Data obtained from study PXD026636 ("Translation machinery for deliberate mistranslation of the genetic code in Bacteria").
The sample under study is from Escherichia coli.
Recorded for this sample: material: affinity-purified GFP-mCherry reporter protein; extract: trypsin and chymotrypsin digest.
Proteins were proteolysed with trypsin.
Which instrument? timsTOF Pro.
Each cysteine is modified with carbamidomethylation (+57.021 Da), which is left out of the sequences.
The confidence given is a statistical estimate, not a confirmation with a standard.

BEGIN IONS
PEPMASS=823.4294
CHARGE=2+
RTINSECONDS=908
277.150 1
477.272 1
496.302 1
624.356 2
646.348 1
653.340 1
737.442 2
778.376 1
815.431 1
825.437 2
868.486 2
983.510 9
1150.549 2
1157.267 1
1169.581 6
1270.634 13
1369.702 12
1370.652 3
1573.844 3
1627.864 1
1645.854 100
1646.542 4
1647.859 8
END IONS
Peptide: YIVTWDMLQIHAR 99%
Share of listed intensity explained: 85%
Backbone bonds with an ion: 8 of 12
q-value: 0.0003
Organism: Escherichia coli
Residues whose order the peaks leave open: Y1-I2, I10-R13
Labelled peaks:
1645.854 prec
1270.634 y10
1369.702 y11
983.510 y8
1169.581 y9
737.442 y6
868.486 y7
1150.549 b9
624.356 y5
778.376 b6
496.302 y4
477.272 b4
277.150 b2